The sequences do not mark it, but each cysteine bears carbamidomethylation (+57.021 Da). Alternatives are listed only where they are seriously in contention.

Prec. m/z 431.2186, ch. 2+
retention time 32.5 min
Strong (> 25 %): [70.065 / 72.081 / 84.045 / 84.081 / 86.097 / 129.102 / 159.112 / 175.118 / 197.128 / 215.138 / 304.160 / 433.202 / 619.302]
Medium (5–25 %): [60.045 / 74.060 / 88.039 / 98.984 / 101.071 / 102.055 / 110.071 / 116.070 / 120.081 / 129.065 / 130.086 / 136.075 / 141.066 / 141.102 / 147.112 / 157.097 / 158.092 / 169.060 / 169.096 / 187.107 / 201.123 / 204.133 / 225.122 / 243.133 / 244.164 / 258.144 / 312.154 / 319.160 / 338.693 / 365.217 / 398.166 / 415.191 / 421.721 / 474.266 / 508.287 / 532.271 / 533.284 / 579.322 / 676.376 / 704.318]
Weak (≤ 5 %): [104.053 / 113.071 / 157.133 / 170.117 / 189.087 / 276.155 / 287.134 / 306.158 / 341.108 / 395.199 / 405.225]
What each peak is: y1 +R = 175.118, y2 +E = 304.160, y3 +E = 433.202, y4 +V = 532.271, y5 +S = 619.302, b2 +EL = 243.133, y1-NH3 = 158.092, y2-NH3 = 287.134, y3-H2O = 415.191, b2-H2O = 225.122, b3-H2O = 312.154, a1 = 102.055, a2 = 215.138, internal-SV-CO = 159.112, internal-SV-H2O = 169.096, internal-SV = 187.107, internal-LS = 201.123, S immonium = 60.045, V immonium = 72.081, E-H2O immonium = 84.045, L/I immonium = 86.097
First choice: ELSVEER, probability 0.99
Modified residues: none
Formula: C35H60N10O15
Calculated monoisotopic mass: 860.4240 Da
Intensity explained: 56%
Bonds covered: 5 of 6

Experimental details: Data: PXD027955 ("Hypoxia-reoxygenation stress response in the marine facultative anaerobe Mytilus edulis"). Organism: Mytilus edulis. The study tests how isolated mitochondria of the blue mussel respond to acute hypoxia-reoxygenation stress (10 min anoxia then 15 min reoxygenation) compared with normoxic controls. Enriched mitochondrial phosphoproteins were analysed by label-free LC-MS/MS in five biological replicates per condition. The sample: material: digestive gland mitochondria; extract: phosphoprotein enrichment; treatment: hypoxia-reoxygenation (10 min anoxia, 15 min reoxygenation). The proteins were cleaved with trypsin. Instrument | Q Exactive.